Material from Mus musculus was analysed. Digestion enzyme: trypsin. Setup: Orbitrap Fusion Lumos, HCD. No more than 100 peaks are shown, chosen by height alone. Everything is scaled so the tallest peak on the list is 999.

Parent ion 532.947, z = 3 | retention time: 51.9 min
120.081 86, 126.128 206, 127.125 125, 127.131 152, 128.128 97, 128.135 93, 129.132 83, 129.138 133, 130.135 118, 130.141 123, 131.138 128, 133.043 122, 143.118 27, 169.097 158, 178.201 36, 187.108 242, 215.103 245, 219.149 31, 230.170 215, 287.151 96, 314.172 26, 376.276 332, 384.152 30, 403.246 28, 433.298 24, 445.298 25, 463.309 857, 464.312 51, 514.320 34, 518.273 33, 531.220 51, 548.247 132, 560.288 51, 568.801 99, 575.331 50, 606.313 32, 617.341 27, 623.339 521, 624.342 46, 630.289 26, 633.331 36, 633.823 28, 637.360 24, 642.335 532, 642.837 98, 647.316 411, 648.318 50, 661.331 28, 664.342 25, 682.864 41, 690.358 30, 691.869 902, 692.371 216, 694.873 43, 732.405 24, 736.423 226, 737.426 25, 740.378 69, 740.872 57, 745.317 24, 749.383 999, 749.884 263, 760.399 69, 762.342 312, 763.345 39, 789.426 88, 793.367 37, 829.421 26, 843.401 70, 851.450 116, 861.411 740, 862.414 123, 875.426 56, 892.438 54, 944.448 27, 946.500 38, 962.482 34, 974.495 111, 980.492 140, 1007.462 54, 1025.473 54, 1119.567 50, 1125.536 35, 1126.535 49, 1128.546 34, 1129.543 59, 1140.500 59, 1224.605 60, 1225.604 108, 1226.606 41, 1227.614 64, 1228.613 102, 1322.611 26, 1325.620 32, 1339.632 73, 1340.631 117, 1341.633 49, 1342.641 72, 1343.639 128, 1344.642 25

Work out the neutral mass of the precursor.
Computed: 1595.819 Da. Method: (m/z − 1.00728) × 3.

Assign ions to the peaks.
376.28 y1 +K(+229.16) | 463.31 y2 +S | 623.34 y3 +C(+57.02) | 736.42 y4 +L | 851.45 y5 +D | 980.49 y6 +E | 568.80 y7++ +R | 642.34 y8++ +F | 691.87 y9++ +V | 749.38 y10++ +D | 215.10 b2 +VD | 314.17 b3 +V | 617.34 b5 +FR | 861.41 b7 +ED | 974.50 b8 +L | 445.30 y2-H2O | 606.31 y3-NH3 | 962.48 y6-H2O | 1119.57 y7-NH3 | 560.29 y7-NH3++ | 633.33 y8-H2O++ | 633.82 y8-NH3++ | 682.86 y9-H2O++ | 740.38 y10-H2O++ | 843.40 b7-H2O | 187.11 a2 | 946.50 a8 | 403.25 int VFR | 518.27 int DVFR | 548.25 int FRED | 120.08 imm. F | 133.04 imm. C(cam) | 230.17 intact tag | 126.13 reporter ion | 127.13 reporter ion | 127.13 reporter ion | 128.13 reporter ion | 128.14 reporter ion | 129.13 reporter ion | 129.14 reporter ion | 130.14 reporter ion | 130.14 reporter ion | 131.14 reporter ion | 464.31 y2 isotope | 624.34 y3 isotope | 642.84 y8++ isotope | 692.37 y9++ isotope | 737.43 y4 isotope | 749.88 y10++ isotope | 862.41 b7 isotope

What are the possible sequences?
VDVFREDLC(+57.02)SK(+229.16)
Match confidence: high